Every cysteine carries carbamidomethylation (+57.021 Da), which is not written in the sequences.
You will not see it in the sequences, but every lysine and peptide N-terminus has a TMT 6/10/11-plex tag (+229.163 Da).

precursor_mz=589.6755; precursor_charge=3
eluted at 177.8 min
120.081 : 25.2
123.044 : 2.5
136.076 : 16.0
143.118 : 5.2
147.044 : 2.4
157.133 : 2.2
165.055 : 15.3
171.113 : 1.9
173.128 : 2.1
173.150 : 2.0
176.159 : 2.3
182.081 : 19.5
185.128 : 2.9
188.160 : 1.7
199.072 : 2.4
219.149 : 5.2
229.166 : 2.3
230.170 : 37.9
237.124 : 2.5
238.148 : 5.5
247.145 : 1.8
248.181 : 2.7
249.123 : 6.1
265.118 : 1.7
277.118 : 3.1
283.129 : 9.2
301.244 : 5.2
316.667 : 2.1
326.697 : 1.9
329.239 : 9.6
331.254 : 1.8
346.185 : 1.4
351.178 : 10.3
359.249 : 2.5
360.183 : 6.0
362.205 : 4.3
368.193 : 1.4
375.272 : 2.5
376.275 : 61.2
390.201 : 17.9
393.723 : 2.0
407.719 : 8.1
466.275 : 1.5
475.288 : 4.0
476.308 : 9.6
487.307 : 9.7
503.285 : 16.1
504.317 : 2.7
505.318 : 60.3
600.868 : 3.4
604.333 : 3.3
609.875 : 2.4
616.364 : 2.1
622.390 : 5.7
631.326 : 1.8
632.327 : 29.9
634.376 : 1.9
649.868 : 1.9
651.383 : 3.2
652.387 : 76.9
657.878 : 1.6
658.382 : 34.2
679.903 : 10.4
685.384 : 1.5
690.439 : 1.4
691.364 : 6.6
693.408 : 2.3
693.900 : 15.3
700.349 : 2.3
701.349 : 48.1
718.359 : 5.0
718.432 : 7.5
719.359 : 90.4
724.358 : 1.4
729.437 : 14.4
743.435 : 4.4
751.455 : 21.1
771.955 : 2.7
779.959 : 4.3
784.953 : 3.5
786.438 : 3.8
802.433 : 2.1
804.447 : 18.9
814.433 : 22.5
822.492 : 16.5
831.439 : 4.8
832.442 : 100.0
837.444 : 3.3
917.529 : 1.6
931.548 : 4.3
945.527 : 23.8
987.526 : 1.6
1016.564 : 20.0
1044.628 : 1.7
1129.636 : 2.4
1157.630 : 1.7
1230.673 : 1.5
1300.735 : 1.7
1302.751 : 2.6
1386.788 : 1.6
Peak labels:
ion	m/z
y1 +K	376.275
y2 +Q(deam)	505.318
y3 +F	652.387
y3²⁺	326.697
y4 +V	751.455
y5 +A	822.492
b1 +C	390.201
b2 +I	503.285
b3 +E	632.327
b4 +S	719.359
b5 +L	832.442
b6 +I	945.527
b7 +A	1016.564
y1-NH3	359.249
y2-H2O	487.307
y3-H2O	634.376
b4-H2O	701.349
b5-H2O	814.433
a1	362.205
a2	475.288
a3	604.333
a4	691.364
a5	804.447
a6	917.529
internal-AV-CO	143.118
internal-IA-CO	157.133
internal-AV	171.113
internal-IA	185.128
internal-VF-CO	219.149
internal-VF	247.145
internal-FQ(deam)-CO	249.123
internal-FQ(deam)	277.118
immonium F	120.081
cleaved tag	230.170
Proposed peptide: CIESLIAVFQ(deam)K
Estimated probability: 0.99
Mods: deamidation on Q10
Molecular formula: C75[13C]8H137N15[15N]2O22S
Calculated monoisotopic mass: 1766.0054 Da
Precursor error: -0.4 ppm
Bond coverage: 10 of 10
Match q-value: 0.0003
Protein match: Protein S100-A11 (S100A11, P31949)
Protein positions: 13-23
Taxon: Homo sapiens
Observed mass: 1766.005 Da

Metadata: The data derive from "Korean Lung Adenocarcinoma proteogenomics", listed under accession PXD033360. Sample organism: Homo sapiens. The digestion used trypsin. Acquired on Q Exactive with HCD.